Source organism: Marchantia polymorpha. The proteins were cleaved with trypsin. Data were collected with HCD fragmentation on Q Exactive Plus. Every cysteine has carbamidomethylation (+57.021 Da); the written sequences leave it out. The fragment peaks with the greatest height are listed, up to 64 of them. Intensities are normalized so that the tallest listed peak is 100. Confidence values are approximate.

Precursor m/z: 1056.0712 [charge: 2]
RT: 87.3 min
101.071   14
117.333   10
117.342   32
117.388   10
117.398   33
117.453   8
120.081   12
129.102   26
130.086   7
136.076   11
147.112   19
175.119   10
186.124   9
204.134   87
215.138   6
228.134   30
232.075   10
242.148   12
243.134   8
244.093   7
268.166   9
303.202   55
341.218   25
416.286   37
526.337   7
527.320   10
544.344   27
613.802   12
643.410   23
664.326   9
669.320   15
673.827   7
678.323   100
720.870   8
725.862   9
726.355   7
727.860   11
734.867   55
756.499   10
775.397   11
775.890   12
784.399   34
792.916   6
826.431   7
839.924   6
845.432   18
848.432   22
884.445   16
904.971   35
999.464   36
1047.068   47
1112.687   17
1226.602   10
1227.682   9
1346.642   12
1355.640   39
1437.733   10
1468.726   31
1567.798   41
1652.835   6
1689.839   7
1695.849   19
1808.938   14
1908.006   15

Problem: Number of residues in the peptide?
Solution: Length: 18 residues.

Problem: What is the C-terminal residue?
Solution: Lysine (K).

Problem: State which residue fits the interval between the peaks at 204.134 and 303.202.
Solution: Observed 99.068, residue mass 99.068, matched to valine (V).

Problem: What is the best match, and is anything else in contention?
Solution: EILQREDDLNEIVQLVGK
How sure: 98%
Alternatives: none

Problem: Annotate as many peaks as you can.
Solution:
mz,ion
101.071,imm Q
129.102,y1-H2O
130.086,y1-NH3
147.112,y1
186.124,y2-H2O
204.134,y2
215.138,a2
228.134,int(LN)
242.148,int(LQ)
243.134,b2
244.093,int(NE)
303.202,y3
341.218,int(IVQ)
416.286,y4
527.320,y5-NH3
544.344,y5
613.802,b10++
643.410,y6
669.320,b11-H2O++
678.323,b11++
725.862,b12-H2O++
726.355,b12-NH3++
734.867,b12++
756.499,y7
775.397,b13-H2O++
775.890,b13-NH3++
784.399,b13++
839.924,b14-NH3++
848.432,b14++
884.445,b7
904.971,b15++
999.464,b8
1047.068,p-H2O++
1226.602,b10
1227.682,y11
1355.640,b11
1468.726,b12
1567.798,b13
1695.849,b14
1808.938,b15
1908.006,b16

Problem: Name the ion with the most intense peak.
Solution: The ion observed at m/z 678.323 is b11++. It represents the first 11 residues (EILQREDDLNE), charge 2+.

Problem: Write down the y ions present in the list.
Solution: y1, y2, y3, y4, y5, y6, y7 and y11.